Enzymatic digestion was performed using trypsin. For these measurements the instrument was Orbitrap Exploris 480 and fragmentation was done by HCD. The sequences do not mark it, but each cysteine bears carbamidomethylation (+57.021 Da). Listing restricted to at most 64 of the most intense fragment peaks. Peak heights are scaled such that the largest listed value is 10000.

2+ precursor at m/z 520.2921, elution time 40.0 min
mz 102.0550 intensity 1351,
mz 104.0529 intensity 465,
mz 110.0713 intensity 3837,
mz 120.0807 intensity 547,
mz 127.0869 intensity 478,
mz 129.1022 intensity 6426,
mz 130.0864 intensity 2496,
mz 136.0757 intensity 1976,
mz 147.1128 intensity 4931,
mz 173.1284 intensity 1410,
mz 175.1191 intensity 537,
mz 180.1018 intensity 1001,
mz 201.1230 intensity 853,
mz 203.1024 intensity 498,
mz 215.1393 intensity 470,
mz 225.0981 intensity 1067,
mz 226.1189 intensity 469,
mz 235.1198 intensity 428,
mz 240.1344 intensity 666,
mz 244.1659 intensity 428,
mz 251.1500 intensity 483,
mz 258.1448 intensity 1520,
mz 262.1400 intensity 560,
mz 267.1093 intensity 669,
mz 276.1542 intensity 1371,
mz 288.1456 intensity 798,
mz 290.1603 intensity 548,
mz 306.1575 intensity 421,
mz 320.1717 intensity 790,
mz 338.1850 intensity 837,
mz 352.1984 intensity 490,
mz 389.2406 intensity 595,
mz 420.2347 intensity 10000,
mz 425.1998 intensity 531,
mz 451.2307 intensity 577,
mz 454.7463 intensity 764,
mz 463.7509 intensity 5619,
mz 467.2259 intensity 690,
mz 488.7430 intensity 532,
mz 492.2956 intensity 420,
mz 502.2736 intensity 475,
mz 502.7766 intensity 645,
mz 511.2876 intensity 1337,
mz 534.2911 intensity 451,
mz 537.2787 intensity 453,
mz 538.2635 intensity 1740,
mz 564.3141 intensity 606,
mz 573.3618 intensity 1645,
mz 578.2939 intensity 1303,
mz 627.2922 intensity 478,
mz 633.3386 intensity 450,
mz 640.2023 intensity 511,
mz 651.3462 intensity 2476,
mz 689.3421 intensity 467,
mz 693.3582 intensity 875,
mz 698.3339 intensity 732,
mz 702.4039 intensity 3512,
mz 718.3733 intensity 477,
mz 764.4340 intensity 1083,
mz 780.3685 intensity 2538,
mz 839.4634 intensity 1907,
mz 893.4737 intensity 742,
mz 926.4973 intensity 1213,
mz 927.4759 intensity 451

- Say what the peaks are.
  [(147.1128, "y1 +K"), (276.1542, "y2 +E"), (389.2406, "y3 +L"), (573.3618, "y5 +AL"), (702.4039, "y6 +E"), (839.4634, "y7 +H"), (420.2347, "y7 2+"), (926.4973, "y8 +S"), (463.7509, "y8 2+"), (201.1230, "b2 +LS"), (338.1850, "b3 +H"), (467.2259, "b4 +E"), (538.2635, "b5 +A"), (651.3462, "b6 +L"), (764.4340, "b7 +L"), (893.4737, "b8 +E"), (129.1022, "y1-H2O"), (130.0864, "y1-NH3"), (258.1448, "y2-H2O"), (454.7463, "y8-H2O 2+"), (320.1717, "b3-H2O"), (633.3386, "b6-H2O"), (173.1284, "a2"), (511.2876, "precursor-H2O 2+"), (225.0981, "internal SH"), (267.1093, "internal HE"), (451.2307, "internal HEAL"), (102.0550, "immonium E"), (110.0713, "immonium H")]

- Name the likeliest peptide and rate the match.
  LSHEALLEK
Chance of being right: 99%